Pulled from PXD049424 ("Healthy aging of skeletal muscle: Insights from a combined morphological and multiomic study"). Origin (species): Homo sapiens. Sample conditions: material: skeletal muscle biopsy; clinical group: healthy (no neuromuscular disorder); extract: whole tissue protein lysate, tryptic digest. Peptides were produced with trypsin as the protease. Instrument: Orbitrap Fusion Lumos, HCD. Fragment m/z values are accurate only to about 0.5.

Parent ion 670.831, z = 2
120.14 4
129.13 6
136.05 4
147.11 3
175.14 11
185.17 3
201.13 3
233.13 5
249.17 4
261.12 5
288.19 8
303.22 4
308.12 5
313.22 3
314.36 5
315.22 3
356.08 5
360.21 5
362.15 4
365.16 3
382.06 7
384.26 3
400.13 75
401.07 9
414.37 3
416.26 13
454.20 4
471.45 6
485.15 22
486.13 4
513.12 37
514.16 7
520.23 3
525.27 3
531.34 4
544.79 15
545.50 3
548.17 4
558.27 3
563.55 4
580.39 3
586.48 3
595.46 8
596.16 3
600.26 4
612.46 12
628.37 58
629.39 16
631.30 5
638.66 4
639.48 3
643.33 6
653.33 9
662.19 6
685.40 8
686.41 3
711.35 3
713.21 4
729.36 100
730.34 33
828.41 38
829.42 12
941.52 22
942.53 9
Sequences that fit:
  C[Trioxidation]TM[Oxidation]LVTPDLKR	highly likely
Calculated monoisotopic mass: 1339.6476 Da; Matched intensity: 72%; Bonds covered: 9 of 10; Protein: Myomesin-2 (MYOM2, P54296); Protein positions: 299-309; Stretches of unproven order: C1-T2
Marked peaks:
y1 175.14
y2 303.22
y3 416.26
y4 531.34
y5 628.37
y6 729.36
y6 2+ 365.16
y7 828.41
y8 941.52
y9 2+ 544.79
b3 400.13
b4 513.12
b6 713.21
y6-H2O 711.35
b3-H2O 382.06
a4 485.15
b3 13C 401.07
b4 13C 514.16
y5 13C 629.39
y6 13C 730.34
y7 13C 829.42
y8 13C 942.53